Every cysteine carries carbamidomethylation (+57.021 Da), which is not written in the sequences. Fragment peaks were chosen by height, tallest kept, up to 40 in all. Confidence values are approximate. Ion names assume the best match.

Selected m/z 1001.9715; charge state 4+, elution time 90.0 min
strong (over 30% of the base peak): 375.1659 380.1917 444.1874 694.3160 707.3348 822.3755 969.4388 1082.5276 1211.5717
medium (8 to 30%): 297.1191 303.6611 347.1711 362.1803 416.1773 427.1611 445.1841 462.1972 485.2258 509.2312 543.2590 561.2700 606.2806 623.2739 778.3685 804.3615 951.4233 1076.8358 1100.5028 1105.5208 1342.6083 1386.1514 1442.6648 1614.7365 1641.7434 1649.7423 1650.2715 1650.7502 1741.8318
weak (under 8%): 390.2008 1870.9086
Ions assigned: 707.33 [y6], 778.37 [y7], 380.19 [b3], 509.23 [b4], 623.27 [b5], 694.32 [b6], 822.38 [b7], 969.44 [b8], 485.23 [b8^2], 1082.53 [b9], 1211.57 [b10], 606.28 [b10^2], 1342.61 [b11], 1614.74 [b15], 1649.74 [b30^2], 362.18 [b3-H2O], 804.36 [b7-H2O], 951.42 [b8-H2O], 347.17 [internal-AQF], 375.17 [internal-PNY], 390.20 [internal-FIE], 416.18 [internal-TNEA], 462.20 [internal-PNYS], 561.27 [internal-PNYSV]
Assignment: ELHENAQFIEMSGAGLIESHPHDVQITNEAPNYSVQ, fairly confident
PTMs: none
Formula: C173H262N48O60S
Calculated mass: 4003.8647 Da
Precursor mass error: -1.9 ppm
Explained intensity: 64%
Bond coverage: 12 of 35
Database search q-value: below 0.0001
Observed mass: 4003.857 Da
Residues whose order the peaks leave open: E1-H3, S12-G15, L16-E29, P31-Q36

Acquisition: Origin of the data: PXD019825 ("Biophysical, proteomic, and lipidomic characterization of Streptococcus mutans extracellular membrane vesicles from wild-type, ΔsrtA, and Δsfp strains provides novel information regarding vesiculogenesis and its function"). Origin (species): Streptococcus mutans serotype C. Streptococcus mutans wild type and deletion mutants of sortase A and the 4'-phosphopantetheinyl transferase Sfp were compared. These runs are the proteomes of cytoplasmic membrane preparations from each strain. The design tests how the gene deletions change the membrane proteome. Sample conditions: material: cytoplasmic membrane; medium: Terleckyj defined medium; genotype: wild type. Proteolysis was carried out with trypsin. Mass spectrometer used: Q Exactive HF.